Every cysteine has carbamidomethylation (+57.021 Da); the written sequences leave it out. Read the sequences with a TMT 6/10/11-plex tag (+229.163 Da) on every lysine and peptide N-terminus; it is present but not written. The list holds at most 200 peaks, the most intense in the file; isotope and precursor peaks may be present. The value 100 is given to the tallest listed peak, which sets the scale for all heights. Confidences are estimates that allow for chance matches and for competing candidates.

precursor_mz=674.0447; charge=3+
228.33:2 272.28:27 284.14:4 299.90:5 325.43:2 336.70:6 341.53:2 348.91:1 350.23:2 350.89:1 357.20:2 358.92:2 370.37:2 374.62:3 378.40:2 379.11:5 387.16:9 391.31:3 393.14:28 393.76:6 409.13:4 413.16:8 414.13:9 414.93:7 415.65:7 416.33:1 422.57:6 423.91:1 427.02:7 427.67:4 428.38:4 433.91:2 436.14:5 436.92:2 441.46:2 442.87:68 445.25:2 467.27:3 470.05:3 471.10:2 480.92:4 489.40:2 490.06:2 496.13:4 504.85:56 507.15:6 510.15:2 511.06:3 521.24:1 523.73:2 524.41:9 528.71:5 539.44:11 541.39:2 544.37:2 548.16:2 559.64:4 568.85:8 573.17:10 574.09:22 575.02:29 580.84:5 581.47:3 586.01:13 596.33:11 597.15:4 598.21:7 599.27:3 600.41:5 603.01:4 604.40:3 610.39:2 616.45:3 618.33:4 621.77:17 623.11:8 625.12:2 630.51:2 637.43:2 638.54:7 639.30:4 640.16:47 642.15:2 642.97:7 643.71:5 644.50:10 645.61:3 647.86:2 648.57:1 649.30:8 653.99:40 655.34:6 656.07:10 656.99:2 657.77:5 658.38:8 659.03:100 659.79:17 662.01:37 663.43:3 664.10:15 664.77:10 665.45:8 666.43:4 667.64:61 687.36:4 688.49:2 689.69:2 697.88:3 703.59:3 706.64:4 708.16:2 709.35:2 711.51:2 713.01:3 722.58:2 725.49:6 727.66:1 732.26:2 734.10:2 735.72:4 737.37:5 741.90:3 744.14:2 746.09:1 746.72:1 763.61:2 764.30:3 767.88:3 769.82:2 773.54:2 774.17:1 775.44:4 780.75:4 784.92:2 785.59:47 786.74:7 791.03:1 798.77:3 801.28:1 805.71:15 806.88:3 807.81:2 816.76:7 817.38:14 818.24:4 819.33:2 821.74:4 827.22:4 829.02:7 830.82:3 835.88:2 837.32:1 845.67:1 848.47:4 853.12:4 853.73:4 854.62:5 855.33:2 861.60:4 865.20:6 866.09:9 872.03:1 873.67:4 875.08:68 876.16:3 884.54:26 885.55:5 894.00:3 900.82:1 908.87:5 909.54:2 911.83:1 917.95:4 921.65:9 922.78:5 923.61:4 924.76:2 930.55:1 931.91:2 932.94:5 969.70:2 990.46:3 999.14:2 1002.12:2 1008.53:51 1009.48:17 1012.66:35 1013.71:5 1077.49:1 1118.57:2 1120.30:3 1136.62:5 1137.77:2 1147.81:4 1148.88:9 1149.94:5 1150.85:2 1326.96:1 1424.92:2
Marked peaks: [(272.28, "y2 +PR"), (539.44, "y5 +PGL"), (596.33, "y6 +G"), (725.49, "y7 +E"), (1008.53, "y9 +PW"), (504.85, "y9++"), (1136.62, "y10 +Q"), (568.85, "y10++"), (573.17, "b4"), (785.59, "b6 +VL"), (884.54, "b7 +V"), (442.87, "b7++"), (1012.66, "b8 +Q"), (875.08, "b15++"), (866.09, "b15-H2O++"), (644.50, "a5"), (597.15, "y6 isotope"), (786.74, "b6 isotope"), (885.55, "b7 isotope"), (1009.48, "y9 isotope"), (1013.71, "b8 isotope"), (1137.77, "y10 isotope")]
Candidates, best first:
1. QASGVLVQPWEGPGLPR (very high)
Modified residues: only the fixed ones | Molecular formula: C89[13C]4H147N24[15N]O25 | Intensity explained: 32% | Bond coverage: 8 of 16 | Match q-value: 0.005 | Source protein: 2'-5'-oligoadenylate synthase 3 (Oas3, Q8VI93) | Taxon: Mus musculus | Neutral mass: 2019.112 Da

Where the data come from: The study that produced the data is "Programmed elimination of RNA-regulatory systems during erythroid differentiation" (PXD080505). Species listed for the study: Homo sapiens and Mus musculus. Sample conditions: material: sorted blood reticulocytes; method: TMT multiplexed, SPS-MS3 with FAIMS; fraction: BPRP fraction 07. The digest was prepared with trypsin. The spectra were recorded with CID fragmentation. Fragments were measured at unit resolution, so match them within 0.5 m/z.